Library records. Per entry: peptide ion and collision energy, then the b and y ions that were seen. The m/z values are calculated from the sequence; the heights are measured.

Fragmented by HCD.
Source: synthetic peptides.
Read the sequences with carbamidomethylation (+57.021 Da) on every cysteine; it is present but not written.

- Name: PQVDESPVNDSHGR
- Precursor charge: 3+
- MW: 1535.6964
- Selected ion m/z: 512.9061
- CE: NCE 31
175.119,39.0 y1
226.119,71.5 b2
228.619,7.1 y4^2+
232.140,11.8 y2
325.187,18.9 b3
343.154,23.4 y6^2+
369.199,23.2 y3
440.214,20.3 b4
441.215,51.1 y8^2+
456.231,37.9 y4
484.731,14.8 y9^2+
549.252,13.0 y10^2+
569.257,12.7 b5
571.258,35.5 y5
606.766,20.7 y11^2+
656.289,95.3 b6
656.300,95.3 y12^2+
685.301,100.0 y6
784.370,19.2 y7
881.422,32.8 y8

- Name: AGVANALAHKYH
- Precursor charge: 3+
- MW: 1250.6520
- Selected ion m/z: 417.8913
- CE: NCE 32
129.066,25.2 b2
156.077,89.2 y1
228.134,24.8 b3
292.651,12.8 y4^2+
299.171,12.1 b4
319.140,37.3 y2
328.169,13.7 y5^2+
384.711,20.0 y6^2+
413.214,4.5 b5
420.230,29.2 y7^2+
447.235,37.9 y3
477.251,42.2 y8^2+
484.251,3.0 b6
512.770,100.0 y9^2+
562.304,12.4 y10^2+
584.294,49.7 y4
590.815,23.6 y11^2+
597.336,1.2 b7
655.331,77.1 y5
768.415,41.1 y6
839.452,29.1 y7
953.495,13.9 y8
1024.532,8.6 y9

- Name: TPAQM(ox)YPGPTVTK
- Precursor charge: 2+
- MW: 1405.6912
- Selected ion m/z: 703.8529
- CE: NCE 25
147.113,12.4 y1
199.108,19.9 b2
248.160,36.2 y2
270.145,15.9 b3
347.229,7.6 y3
350.205,1.1 y7^2+
398.203,23.0 b4
431.737,0.8 y8^2+
448.277,2.1 y4
505.255,2.0 y9^2+
545.239,18.2 b5
545.329,8.1 y5
569.284,13.2 y10^2+
602.351,10.0 y6
604.803,23.9 y11^2+
653.329,81.2 y12^2+
699.404,100.0 y7
708.302,35.3 b6
805.355,1.9 b7
862.376,6.0 b8
862.467,34.9 y8
1009.502,30.7 y9
1060.477,5.6 b10
1137.561,13.1 y10
1159.545,11.8 b11
1208.598,18.7 y11
1260.593,6.1 b12
1305.651,1.0 y12

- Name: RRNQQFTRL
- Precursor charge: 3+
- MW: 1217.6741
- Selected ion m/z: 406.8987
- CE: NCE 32
132.102,27.7 y1
157.108,32.1 b2^2+
214.130,21.1 b3^2+
278.159,14.9 b4^2+
288.203,19.3 y2
313.210,10.1 b2
342.188,41.0 b5^2+
389.251,79.9 y3
415.723,25.1 b6^2+
427.252,32.6 b3
466.246,40.5 b7^2+
531.794,10.4 y8^2+
536.319,100.0 y4
555.311,10.5 b4
664.378,38.4 y5
792.436,13.4 y6
906.479,10.5 y7

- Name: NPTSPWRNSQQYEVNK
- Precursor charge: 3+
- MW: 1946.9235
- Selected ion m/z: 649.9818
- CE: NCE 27
147.113,15.2 y1
212.103,12.9 b2
261.156,17.3 y2
313.151,5.0 b3
326.669,2.2 y5^2+
360.224,7.2 y3
400.183,3.6 b4
489.267,6.6 y4
633.315,5.1 y10^2+
652.330,14.8 y5
726.355,10.3 y11^2+
774.881,100.0 y12^2+
780.389,12.8 y6
818.397,71.7 y13^2+
868.921,41.7 y14^2+
908.447,2.7 y7
917.448,9.2 y15^2+

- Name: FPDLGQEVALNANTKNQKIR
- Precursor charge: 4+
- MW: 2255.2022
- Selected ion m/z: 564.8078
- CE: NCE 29
175.119,7.3 y1
245.128,1.6 b2
288.203,2.9 y2
329.703,0.7 y5^2+
358.212,1.0 y9^3+
360.155,2.9 b3
393.751,1.0 y6^2+
396.227,3.7 y10^3+
416.298,1.8 y3
433.921,9.2 y11^3+
444.275,2.8 y7^2+
457.600,6.9 y12^3+
473.239,5.9 b4
490.623,2.7 y13^3+
501.296,16.9 y8^2+
530.261,5.6 b5
536.815,23.2 y9^2+
544.357,0.8 y4
576.323,2.1 y15^3+
593.836,74.7 y10^2+
595.331,2.6 y16^3+
633.025,1.2 y17^3+
650.378,56.5 y11^2+
658.320,12.9 b6
671.368,2.7 y18^3+
685.897,100.0 y12^2+
703.719,5.0 y19^3+
735.431,16.6 y13^2+
786.494,2.5 y6
787.362,39.9 b7
799.952,8.0 y14^2+
886.430,9.7 b8
892.492,2.2 y16^2+
957.468,9.4 b9
1001.585,2.3 y8
1070.552,1.1 b10
1072.622,1.1 y9
1186.665,0.9 y10

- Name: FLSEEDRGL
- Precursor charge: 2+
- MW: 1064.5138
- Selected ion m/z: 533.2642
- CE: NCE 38
132.102,0.9 y1
189.123,1.0 y2
261.160,8.0 b2
345.224,15.4 y3
348.192,1.0 b3
460.251,12.9 y4
589.294,16.2 y5
718.337,11.7 y6
805.369,100.0 y7
918.453,12.8 y8